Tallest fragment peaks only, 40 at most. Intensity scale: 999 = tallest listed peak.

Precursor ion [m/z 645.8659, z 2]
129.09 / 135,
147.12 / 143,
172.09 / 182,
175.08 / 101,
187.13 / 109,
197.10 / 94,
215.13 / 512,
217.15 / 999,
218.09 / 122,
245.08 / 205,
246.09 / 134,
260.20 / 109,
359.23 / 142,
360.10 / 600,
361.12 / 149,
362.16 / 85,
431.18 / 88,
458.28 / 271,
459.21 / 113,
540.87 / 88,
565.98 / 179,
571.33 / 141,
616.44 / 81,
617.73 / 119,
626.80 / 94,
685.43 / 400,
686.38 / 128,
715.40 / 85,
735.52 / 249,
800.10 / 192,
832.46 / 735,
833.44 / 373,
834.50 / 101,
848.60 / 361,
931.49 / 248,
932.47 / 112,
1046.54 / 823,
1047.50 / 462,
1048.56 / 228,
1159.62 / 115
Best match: MLDVFNIVLAR 0.99
Mods: none
Elemental formula: C59H99N15O15S
Monoisotopic mass: 1289.7166 Da
Bond coverage: 10 of 10
Precursor neutral mass: 1289.717 Da
Residues the ladder does not order: none
Marked peaks: 175.08 = y1, 246.09 = y2, 359.23 = y3, 458.28 = y4, 571.33 = y5, 685.43 = y6, 832.46 = y7, 931.49 = y8, 1046.54 = y9, 1159.62 = y10, 245.08 = b2, 360.10 = b3, 459.21 = b4, 932.47 = b8, 217.15 = a2, 431.18 = a4, 361.12 = b3 iso1, 686.38 = y6 iso1, 1047.50 = y9 iso1

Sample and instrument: The specimen is from Xenopus laevis. Experimental condition: material: egg extract; extract: biotinylated H3.3 N-terminal tail peptide pull-down, streptavidin beads. Digested with trypsin. The measurements used Orbitrap Fusion as the mass spectrometer and HCD for fragmentation. Fragment tolerance: 0.5 m/z.